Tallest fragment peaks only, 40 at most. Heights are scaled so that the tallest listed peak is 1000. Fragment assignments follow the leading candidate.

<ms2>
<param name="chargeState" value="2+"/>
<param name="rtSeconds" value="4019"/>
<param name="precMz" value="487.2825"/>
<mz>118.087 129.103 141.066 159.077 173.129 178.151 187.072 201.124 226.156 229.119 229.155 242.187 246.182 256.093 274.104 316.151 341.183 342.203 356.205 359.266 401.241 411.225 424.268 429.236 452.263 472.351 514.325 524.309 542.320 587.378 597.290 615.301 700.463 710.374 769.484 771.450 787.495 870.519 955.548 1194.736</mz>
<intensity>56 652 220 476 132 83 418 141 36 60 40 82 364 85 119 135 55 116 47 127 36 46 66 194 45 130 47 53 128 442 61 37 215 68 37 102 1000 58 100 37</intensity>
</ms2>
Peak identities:
m/z 118.087: y1 +V
m/z 246.182: y2 +K
m/z 359.266: y3 +L
m/z 472.351: y4 +L
m/z 587.378: y5 +D
m/z 700.463: y6 +L
m/z 787.495: y7 +S
m/z 187.072: b2 +GE
m/z 274.104: b3 +S
m/z 615.301: b6 +LDL
m/z 229.155: y2-NH3
m/z 769.484: y7-H2O
m/z 256.093: b3-H2O
m/z 597.290: b6-H2O
m/z 710.374: b7-H2O
m/z 159.077: a2
m/z 173.129: int(SL-CO)
m/z 201.124: int(SL)
m/z 229.119: int(LD)
m/z 242.187: int(LK)
m/z 316.151: int(SLD)
m/z 342.203: int(LDL)
m/z 429.236: int(SLDL)
Putative peptide: GESLDLLKV
ID confidence: 0.99
Other candidates: none
Mods: none | Elemental formula: C43H76N10O15 | Share of listed intensity explained: 71% | Bond coverage: 7 of 8 | Taxon: Homo sapiens | Precursor neutral mass: 972.550 Da | Order taken from the database: G1-E2

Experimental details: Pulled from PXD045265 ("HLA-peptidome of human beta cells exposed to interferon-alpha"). Organism of origin: Homo sapiens. Recorded for this sample: strain: ECN90 beta-cell line; material: pancreatic beta cells; treatment: interferon-alpha; fraction: odd HPLC fractions pool. Protease digestion: not performed. The instrument was Q Exactive HF.